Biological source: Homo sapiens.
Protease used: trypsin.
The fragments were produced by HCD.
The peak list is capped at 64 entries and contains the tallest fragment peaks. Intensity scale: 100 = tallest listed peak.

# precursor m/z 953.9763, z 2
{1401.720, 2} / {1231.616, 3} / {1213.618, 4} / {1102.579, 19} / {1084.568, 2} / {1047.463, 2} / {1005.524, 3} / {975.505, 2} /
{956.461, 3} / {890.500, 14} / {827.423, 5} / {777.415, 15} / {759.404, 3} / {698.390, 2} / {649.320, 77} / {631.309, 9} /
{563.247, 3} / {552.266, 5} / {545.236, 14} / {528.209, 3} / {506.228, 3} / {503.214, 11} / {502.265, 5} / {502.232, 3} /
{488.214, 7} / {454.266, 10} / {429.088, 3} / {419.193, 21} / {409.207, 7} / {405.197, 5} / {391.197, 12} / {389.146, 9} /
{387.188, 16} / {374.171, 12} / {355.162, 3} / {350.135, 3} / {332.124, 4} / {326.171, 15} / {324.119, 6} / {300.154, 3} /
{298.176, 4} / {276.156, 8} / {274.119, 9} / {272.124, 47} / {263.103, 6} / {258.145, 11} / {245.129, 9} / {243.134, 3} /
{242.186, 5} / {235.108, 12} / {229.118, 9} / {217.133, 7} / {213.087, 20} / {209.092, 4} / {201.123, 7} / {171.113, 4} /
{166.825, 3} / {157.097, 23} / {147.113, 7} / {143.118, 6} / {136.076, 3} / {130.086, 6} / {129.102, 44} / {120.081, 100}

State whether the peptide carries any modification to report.
Yes, it has carbamylation on the N-terminus.

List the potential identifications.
{"(carb)-LDFSGIEPDIKPFEEK": "99%"}

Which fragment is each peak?
147.11: y1, 276.16: y2, 405.20: y3, 552.27: y4, 649.32: y5, 777.42: y6, 890.50: y7, 1005.52: y8, 1102.58: y9, 1231.62: y10, 1401.72: y12, 157.10: b1, 272.12: b2, 419.19: b3, 506.23: b4, 563.25: b5, 130.09: y1-NH3, 258.15: y2-H2O, 387.19: y3-H2O, 631.31: y5-H2O, 759.40: y6-H2O, 1084.57: y9-H2O, 1213.62: y10-H2O, 488.21: b4-H2O, 545.24: b5-H2O, 129.10: a1, 391.20: a3, 143.12: internal GI-CO, 171.11: internal GI, 201.12: internal DI-CO, 213.09: internal PD, 217.13: internal PF-CO, 229.12: internal DI, 235.11: internal FS, 242.19: internal IK, 243.13: internal IE, 245.13: internal PF, 263.10: internal DF, 300.15: internal GIE, 326.17: internal PDI, 332.12: internal DFS-H2O, 350.14: internal DFS, 374.17: internal PFE, 454.27: internal PDIK, 502.27: internal KPFE, 503.21: internal PFEE, 698.39: internal PDIKPF, 120.08: imm(F)

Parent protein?
Dedicator of cytokinesis protein 11 (DOCK11, Q5JSL3), residues 347 to 362.

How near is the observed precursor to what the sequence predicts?
The error is +1.1 ppm relative to the theoretical m/z of 953.9753.